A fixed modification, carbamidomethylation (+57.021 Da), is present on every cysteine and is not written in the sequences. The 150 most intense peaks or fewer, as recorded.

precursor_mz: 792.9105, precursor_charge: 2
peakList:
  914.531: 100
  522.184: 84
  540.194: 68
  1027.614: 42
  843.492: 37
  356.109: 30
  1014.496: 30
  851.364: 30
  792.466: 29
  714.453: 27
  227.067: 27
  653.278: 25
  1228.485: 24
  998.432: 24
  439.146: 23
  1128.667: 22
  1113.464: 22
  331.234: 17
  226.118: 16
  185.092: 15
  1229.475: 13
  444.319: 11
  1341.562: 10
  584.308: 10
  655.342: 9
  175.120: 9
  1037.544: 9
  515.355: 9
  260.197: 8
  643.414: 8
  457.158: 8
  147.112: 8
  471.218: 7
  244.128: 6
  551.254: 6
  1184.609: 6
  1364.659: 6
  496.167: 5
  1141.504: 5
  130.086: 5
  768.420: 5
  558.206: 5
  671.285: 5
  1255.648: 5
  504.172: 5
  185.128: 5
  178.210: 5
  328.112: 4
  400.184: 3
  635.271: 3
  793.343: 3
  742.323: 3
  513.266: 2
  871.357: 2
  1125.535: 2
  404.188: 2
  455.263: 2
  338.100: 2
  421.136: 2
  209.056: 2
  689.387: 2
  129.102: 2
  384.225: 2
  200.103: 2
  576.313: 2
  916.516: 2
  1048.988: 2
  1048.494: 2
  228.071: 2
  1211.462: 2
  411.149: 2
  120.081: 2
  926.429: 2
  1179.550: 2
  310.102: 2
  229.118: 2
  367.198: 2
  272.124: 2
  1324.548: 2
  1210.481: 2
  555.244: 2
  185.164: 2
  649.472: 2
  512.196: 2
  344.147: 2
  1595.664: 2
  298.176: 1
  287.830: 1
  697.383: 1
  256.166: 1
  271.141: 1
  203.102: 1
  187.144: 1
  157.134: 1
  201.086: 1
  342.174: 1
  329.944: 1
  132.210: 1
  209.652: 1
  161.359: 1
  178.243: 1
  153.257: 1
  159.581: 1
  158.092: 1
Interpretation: EN(-17.03)ETTLAEAQALAIK (more likely than not)
Fragment matches: 147.11 y(1) | 260.20 y(2) | 331.23 y(3) | 444.32 y(4) | 515.36 y(5) | 643.41 y(6) | 714.45 y(7) | 843.49 y(8) | 914.53 y(9) | 1027.61 y(10) | 1128.67 y(11) | 227.07 b(2) | 356.11 b(3) | 457.16 b(4) | 558.21 b(5) | 671.29 b(6) | 742.32 b(7) | 1141.50 b(11) | 129.10 y(1)-H2O | 130.09 y(1)-NH3 | 209.06 b(2)-H2O | 338.10 b(3)-H2O | 439.15 b(4)-H2O | 540.19 b(5)-H2O | 653.28 b(6)-H2O | 328.11 a(3) | 157.13 int(LA-CO) | 185.09 int(TT-H2O) | 185.13 int(LA) | 200.10 int(AQ) | 201.09 int(AE) | 203.10 int(TT) | 256.17 int(ALA) | 271.14 int(AQA) | 272.12 int(AEA) | 384.23 int(AQAL) | 400.18 int(AEAQ) | 228.07 b(2) M+1

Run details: The study covers Spodoptera frugiperda and Trichoplusia ni. Sample details: strain: High Five; material: cells; extract: tryptic peptides, high pH reversed-phase prefractionated; method: MaxQuant Andromeda peak list, HCD FTMS. The peptides come from proteins digested with trypsin. The software merged each recognised isotope cluster into one peak at charge 1.